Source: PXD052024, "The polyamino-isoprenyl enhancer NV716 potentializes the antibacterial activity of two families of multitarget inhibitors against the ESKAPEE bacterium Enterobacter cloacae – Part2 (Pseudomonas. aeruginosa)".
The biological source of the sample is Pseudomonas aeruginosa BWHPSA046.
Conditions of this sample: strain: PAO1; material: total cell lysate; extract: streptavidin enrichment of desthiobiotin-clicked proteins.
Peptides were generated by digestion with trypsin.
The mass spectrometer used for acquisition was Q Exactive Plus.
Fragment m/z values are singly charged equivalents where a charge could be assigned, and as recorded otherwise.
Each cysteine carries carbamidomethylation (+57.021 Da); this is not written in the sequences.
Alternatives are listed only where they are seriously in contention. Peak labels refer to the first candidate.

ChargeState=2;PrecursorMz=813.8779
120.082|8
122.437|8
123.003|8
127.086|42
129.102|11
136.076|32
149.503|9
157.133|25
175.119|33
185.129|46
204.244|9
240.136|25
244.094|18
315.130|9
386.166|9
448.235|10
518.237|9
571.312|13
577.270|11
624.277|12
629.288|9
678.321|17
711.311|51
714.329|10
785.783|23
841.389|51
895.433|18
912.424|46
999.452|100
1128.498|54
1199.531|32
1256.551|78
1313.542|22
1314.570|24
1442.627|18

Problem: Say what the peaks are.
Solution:
999.452,y8+
1256.551,y11+
1128.498,y9+
841.389,y6+
185.129,b2+
912.424,y7+
175.119,y1+
136.076,Imm-Y
1199.531,y10+
157.133,a2+
244.094,int ADG
1442.627,y13+
678.321,y5+
577.270,y4+
448.235,y3+
315.130,int AADG

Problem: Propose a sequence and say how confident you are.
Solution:
#1 LAADGAESAYTECLR, near certain